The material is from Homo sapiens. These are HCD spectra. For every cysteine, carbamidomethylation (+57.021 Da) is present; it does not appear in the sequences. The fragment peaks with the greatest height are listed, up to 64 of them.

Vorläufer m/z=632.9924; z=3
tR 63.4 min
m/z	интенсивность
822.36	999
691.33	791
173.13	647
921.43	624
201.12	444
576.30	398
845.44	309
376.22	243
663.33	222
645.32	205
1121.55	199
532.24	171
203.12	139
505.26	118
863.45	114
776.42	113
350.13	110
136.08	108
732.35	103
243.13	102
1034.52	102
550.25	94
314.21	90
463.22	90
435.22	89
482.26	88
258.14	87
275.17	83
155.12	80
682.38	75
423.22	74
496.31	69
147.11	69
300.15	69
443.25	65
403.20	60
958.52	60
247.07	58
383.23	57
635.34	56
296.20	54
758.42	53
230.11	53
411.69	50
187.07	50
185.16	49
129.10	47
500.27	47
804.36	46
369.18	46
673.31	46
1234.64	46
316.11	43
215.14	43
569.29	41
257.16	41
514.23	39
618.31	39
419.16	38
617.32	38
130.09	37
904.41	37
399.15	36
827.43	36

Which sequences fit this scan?
SLIEGYISIVMDAETQK
ID confidence: 99%

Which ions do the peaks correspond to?
147.11 (y1); 275.17 (y2); 376.22 (y3); 505.26 (y4); 576.30 (y5); 691.33 (y6); 822.36 (y7); 411.69 (y7++); 921.43 (y8); 1034.52 (y9); 1121.55 (y10); 1234.64 (y11); 201.12 (b2); 314.21 (b3); 443.25 (b4); 500.27 (b5); 663.33 (b6); 776.42 (b7); 863.45 (b8); 129.10 (y1-H2O); 130.09 (y1-NH3); 257.16 (y2-H2O); 258.14 (y2-NH3); 673.31 (y6-H2O); 804.36 (y7-H2O); 904.41 (y8-NH3); 296.20 (b3-H2O); 482.26 (b5-H2O); 645.32 (b6-H2O); 758.42 (b7-H2O); 845.44 (b8-H2O); 958.52 (b9-H2O); 173.13 (a2); 635.34 (a6); 187.07 (internal EG); 215.14 (internal IE-CO); 230.11 (internal TQ); 243.13 (internal IE); 247.07 (internal MD); 300.15 (internal IEG); 316.11 (internal DAE); 350.13 (internal EGY); 463.22 (internal IEGY); 136.08 (immonium Y)

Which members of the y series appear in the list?
y1, y2, y3, y4, y5, y6, y7, y8, y9, y10 and y11.

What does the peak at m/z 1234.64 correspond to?
The peak at m/z 1234.64 is the ion y11, which here means the last 11 residues (ISIVMDAETQK), charge 1+.

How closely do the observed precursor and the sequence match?
By calculation the m/z is 632.9923, which means an error of +0.2 ppm.